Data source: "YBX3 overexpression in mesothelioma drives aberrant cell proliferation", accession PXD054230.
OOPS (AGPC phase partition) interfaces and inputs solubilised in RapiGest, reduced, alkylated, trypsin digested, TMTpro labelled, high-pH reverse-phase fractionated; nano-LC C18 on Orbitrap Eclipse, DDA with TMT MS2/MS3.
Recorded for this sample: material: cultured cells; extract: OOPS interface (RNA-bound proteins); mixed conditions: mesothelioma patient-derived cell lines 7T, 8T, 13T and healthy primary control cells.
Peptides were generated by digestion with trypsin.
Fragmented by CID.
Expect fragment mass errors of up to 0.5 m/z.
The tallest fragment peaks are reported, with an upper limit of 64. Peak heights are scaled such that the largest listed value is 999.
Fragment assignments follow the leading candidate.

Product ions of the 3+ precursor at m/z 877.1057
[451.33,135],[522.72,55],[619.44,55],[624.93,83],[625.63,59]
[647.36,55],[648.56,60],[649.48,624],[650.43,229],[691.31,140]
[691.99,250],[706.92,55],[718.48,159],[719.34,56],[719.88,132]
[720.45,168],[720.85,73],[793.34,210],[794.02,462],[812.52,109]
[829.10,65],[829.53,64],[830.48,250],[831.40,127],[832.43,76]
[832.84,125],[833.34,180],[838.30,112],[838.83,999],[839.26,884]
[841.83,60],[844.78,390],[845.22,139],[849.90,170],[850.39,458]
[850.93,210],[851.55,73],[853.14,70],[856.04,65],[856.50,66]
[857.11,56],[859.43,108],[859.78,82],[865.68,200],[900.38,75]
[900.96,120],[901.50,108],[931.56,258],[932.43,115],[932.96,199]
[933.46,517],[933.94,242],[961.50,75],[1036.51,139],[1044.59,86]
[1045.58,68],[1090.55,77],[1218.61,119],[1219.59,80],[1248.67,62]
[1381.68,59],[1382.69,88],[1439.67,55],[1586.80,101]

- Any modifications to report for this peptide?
  Yes, it has a TMTpro tag on the N-terminus, phosphorylation on T16 and a TMTpro tag on K19.

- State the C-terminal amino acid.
  Lysine, symbol K.

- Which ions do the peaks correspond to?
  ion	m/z
y_3	649.48
a_8	933.46
precursor-H3PO4³⁺	844.78
y_5	931.56
y_4	830.48
y_3 iso1	650.43
b_13²⁺	793.34
b_14²⁺	849.90
b_11²⁺	691.31
y_1	451.33
b_12²⁺	719.88
y_4 iso1	831.40
b_10	1218.61
y_5 iso1	932.43
y_4-H2O	812.52
y_6	1044.59
y_8²⁺	624.93
b_10 iso1	1219.59
b_9	1090.55
b_15²⁺	900.38
b_8	961.50
y_6 iso1	1045.58
y_8	1248.67
b_11	1381.68
b_4	647.36
a_4	619.44

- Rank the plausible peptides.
  (tmtpro)-AAEAGGAEEQYGFLTT(ph)PTK(tmtpro)
Confidence: high
Alternatives: none close

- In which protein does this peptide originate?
  Microtubule-associated protein 1B (MAP1B, P46821), residues 1052 to 1070.